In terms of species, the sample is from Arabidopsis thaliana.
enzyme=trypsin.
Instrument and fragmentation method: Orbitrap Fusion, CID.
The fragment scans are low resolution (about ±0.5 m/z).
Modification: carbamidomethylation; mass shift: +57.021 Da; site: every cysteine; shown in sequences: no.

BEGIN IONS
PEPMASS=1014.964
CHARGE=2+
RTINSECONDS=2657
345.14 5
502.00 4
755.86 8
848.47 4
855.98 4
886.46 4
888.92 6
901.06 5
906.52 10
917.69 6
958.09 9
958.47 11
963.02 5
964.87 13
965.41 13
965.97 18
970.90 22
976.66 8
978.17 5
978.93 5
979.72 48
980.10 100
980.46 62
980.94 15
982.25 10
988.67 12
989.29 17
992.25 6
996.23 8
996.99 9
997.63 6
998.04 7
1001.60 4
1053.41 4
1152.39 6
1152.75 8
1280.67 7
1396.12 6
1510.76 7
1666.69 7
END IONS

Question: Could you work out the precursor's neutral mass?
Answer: 2027.913 Da [(m/z − 1.00728) × 2].

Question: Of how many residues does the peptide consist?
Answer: Residue count: 18.

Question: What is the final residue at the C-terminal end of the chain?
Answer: Alanine, symbol A.

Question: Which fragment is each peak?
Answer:
906.52,b7
958.47,y10-H2O
976.66,y10
1152.75,b9
1280.67,b10
1666.69,b14-H2O

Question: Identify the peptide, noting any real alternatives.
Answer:
* SREEFEKFVQDDSSPASA	99%

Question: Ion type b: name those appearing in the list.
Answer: b7, b9 and b10.

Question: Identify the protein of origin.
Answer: Protein AIG2 A (AIG2A, P54121), residues 153 to 170; number of other genes with the same peptide: 1.

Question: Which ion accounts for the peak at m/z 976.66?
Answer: The peak at m/z 976.66 belongs to y10, i.e. the last 10 residues (VQDDSSPASA), charge 1+.

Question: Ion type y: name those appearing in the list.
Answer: y10.